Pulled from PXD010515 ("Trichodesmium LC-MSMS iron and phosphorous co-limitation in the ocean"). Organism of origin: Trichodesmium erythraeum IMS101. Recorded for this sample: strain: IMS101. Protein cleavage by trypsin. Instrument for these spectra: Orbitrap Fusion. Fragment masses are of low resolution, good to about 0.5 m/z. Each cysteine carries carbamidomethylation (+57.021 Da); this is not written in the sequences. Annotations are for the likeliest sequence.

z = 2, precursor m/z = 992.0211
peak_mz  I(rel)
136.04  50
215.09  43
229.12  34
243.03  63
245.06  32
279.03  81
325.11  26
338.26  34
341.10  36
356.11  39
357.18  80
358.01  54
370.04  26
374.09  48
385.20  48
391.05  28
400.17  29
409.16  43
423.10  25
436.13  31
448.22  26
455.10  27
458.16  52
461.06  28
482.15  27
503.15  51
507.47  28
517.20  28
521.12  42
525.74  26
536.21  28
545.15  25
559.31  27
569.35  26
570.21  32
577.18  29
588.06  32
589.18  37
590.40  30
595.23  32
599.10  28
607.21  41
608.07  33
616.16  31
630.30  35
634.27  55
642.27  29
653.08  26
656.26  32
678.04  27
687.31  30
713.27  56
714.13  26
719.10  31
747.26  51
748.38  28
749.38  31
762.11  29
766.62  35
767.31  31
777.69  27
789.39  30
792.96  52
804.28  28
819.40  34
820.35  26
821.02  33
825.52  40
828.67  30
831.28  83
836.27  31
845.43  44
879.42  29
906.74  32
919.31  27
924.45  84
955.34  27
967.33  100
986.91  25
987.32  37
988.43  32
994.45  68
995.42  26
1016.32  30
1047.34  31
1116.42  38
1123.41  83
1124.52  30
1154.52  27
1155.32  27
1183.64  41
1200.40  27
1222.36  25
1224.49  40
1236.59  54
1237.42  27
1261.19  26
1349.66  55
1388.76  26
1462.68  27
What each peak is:
y3	357.18
y4	458.16
y5	559.31
y8	831.28
y9	994.45
y10	1123.41
y11	1236.59
y12	1349.66
y13	1462.68
y14^2	789.39
b2	243.03
b4	521.12
b5	634.27
b6	747.26
y6-H2O	642.27
b4-H2O	503.15
b5-H2O	616.16
a2	215.09
imm(Y)	136.04
b6 iso1	748.38
y9 iso1	995.42
y10 iso1	1124.52
y11 iso1	1237.42
Plausible peptides:
1. EIYDLLLEYGNTTTPIK [0.99]
Mods: none | Chemical formula: C91H143N19O30 | Precursor error: +1.4 ppm | Intensity explained: 29% | Bonds covered: 11 of 16 | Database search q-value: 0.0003 | From protein: Heavy-metal chelation domain-containing protein (Tery_4584, Q10W14) | Measured neutral mass: 1982.028 Da | Residues the ladder does not order: E1-I2, G10-T12, P15-K17